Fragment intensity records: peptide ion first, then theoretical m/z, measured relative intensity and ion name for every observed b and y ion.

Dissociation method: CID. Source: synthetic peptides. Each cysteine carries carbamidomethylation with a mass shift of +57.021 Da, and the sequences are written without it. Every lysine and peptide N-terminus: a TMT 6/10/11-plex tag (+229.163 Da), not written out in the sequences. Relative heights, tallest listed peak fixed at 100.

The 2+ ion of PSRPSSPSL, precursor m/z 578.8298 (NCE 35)
219.13 ... 8% = y2+ | 316.19 ... 48% = y3+ | 334.21 ... 1% = b4++ | 377.72 ... 17% = b5++ | 403.22 ... 21% = y4+
414.26 ... 11% = b2+ | 415.72 ... 3% = y8++ | 421.24 ... 45% = b6++ | 469.77 ... 18% = b7++ | 490.25 ... 7% = y5+
513.28 ... 100% = b8++ | 587.30 ... 20% = y6+ | 667.41 ... 2% = b4+ | 743.40 ... 7% = y7+ | 754.44 ... 4% = b5+
830.44 ... 11% = y8+ | 841.47 ... 16% = b6+ | 1025.56 ... 3% = b8+

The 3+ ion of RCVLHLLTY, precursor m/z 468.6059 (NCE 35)
182.08 ... 13% = y1+ | 283.13 ... 32% = y2+ | 379.73 ... 1% = b4++ | 380.22 ... 1% = y6++ | 396.21 ... 2% = y3+
448.26 ... 30% = b5++ | 504.80 ... 57% = b6++ | 561.34 ... 100% = b7++ | 611.87 ... 69% = b8++

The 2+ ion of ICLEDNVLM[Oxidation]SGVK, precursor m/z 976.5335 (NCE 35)
343.25 ... 12% = b1+ | 376.28 ... 30% = y1+ | 475.34 ... 6% = y2+ | 503.28 ... 11% = b2+ | 532.37 ... 13% = y3+
616.37 ... 10% = b3+ | 619.40 ... 23% = y4+ | 745.41 ... 22% = b4+ | 766.43 ... 12% = y5+ | 860.44 ... 100% = b5+
879.52 ... 16% = y6+ | 1073.55 ... 28% = b7+ | 1092.63 ... 49% = y8+ | 1186.63 ... 23% = b8+ | 1207.66 ... 12% = y9+
1333.67 ... 9% = b9+ | 1336.70 ... 8% = y10+ | 1420.70 ... 4% = b10+ | 1449.78 ... 4% = y11+ | 1477.72 ... 3% = b11+
1576.79 ... 17% = b12+ | 1609.81 ... 12% = y12+